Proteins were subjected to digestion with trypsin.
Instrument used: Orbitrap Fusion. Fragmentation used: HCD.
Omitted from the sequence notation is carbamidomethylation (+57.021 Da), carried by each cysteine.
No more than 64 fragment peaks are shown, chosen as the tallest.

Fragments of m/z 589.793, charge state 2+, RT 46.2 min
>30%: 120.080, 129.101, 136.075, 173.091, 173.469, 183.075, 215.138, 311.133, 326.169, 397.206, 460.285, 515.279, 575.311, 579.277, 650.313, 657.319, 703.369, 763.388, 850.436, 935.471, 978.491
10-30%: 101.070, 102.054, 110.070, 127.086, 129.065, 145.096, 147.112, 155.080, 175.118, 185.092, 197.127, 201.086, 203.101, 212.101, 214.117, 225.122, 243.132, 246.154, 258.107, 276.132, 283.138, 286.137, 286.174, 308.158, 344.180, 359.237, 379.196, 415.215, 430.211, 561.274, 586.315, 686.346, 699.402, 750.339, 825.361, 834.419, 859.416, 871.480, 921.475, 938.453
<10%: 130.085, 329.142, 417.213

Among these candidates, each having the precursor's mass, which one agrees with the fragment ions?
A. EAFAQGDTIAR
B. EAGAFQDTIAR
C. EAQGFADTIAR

B (EAGAFQDTIAR). Matched b and y ion counts: 7 for A, 12 for B and 9 for C.

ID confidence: 99%
Peak labels: immonium Q (101.07), a1 (102.05), immonium F (120.08), a2 (173.09), y1 (175.12), b2-H2O (183.08), b2 (201.09), y2 (246.15), b3 (258.11), int. GAF (276.13), int. TIA (286.17), b4-H2O (311.13), b4 (329.14), y3 (359.24), y4 (460.29), y5 (575.31), y6-NH3 (686.35), y6 (703.37), y7 (850.44), y8 (921.48), y9 (978.49)
Looks chimeric with: EITALAPSTM[+15.9949]K/2 at m/z 589.31, with y1 (147.11), b2 (243.13), b3 (344.18), b4 (415.22), y5 (579.28), y6 (650.31)